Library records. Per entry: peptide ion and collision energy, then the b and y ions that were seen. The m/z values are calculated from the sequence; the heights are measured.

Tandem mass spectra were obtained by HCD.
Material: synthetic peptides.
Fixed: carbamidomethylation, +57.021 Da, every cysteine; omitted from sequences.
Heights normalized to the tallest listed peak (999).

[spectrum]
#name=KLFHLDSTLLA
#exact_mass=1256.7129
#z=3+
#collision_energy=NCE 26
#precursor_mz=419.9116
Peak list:
203.139|376 <y2>, 242.186|32 <b2>, 377.716|143 <b6^2>, 421.232|87 <b7^2>, 471.756|860 <b8^2>, 526.314|94 <b4>, 528.298|850 <b9^2>, 584.840|43 <b10^2>, 639.398|97 <b5>, 754.425|129 <b6>
841.457|117 <b7>, 942.504|999 <b8>, 1055.588|561 <b9>

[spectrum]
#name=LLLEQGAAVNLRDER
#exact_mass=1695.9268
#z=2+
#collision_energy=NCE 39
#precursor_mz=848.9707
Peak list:
175.119|357 <y1>, 227.175|668 <b2>, 304.162|999 <y2>, 340.259|92 <b3>, 419.188|74 <y3>, 451.246|14 <y7^2>, 469.302|21 <b4>, 486.765|16 <y8^2>, 522.283|13 <y9^2>, 550.794|24 <y10^2>
575.290|10 <y4>, 614.823|79 <y11^2>, 654.382|11 <b6>, 679.345|51 <y12^2>, 688.374|14 <y5>, 725.419|20 <b7>, 735.887|62 <y13^2>, 792.429|45 <y14^2>, 802.417|13 <y6>, 901.485|15 <y7>
972.522|29 <y8>, 1100.581|73 <y10>, 1228.639|26 <y11>, 1278.753|22 <b12>, 1357.682|23 <y12>, 1393.780|226 <b13>

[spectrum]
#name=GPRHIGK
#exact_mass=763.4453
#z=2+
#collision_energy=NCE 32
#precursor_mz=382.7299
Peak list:
147.113|406 <y1>, 155.081|140 <b2>, 204.134|711 <y2>, 224.624|123 <b4^2>, 281.166|57 <b5^2>, 309.677|102 <b6^2>, 311.183|429 <b3>, 317.218|108 <y3>, 354.219|61 <y6^2>, 448.242|999 <b4>
454.277|33 <y4>, 561.326|280 <b5>, 618.347|356 <b6>

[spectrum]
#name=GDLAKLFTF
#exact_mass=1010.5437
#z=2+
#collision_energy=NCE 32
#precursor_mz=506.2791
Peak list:
166.086|999 <y1>, 173.056|173 <b2>, 267.134|437 <y2>, 286.140|250 <b3>, 357.177|118 <b4>, 414.202|33 <y3>, 420.255|37 <y7^2>, 485.272|52 <b5>, 527.286|17 <y4>, 598.356|189 <b6>
655.381|336 <y5>, 726.419|552 <y6>, 745.424|230 <b7>, 839.503|108 <y7>, 846.472|138 <b8>